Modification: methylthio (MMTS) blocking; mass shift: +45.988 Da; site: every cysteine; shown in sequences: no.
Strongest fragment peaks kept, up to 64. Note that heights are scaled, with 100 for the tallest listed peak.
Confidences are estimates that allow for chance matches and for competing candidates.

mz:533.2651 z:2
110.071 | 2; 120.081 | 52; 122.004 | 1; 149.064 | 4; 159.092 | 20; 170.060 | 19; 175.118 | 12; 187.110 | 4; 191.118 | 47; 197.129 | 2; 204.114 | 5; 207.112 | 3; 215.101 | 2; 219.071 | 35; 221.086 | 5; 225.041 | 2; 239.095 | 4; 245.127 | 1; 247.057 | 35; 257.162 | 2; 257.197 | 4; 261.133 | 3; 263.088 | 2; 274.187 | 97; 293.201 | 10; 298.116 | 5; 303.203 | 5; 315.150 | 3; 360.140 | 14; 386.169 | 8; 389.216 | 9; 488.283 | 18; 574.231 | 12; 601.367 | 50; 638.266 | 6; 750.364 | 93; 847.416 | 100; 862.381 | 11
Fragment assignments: 175.118 = y1 +R, 274.187 = y2 +V, 389.216 = y3 +D, 488.283 = y4 +V, 601.367 = y5 +I, 750.364 = y6 +C, 847.416 = y7 +P, 257.162 = y2-NH3, 191.118 = a2, 215.101 = internal VD, 245.127 = internal FP, 247.057 = internal PC, 263.088 = internal CI, 360.140 = internal PCI, 120.081 = F immonium
Candidate sequences: {"AFPCIVDVR": "secure, 99%"}
Mods: only the fixed ones
Calculated mass: 1064.5147 Da
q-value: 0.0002
Neutral mass: 1064.516 Da

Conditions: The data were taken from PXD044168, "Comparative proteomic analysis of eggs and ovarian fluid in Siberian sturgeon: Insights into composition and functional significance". Organism: Acipenser baerii. Cleavage enzyme: trypsin. Spectra were acquired on Orbitrap Exploris 480.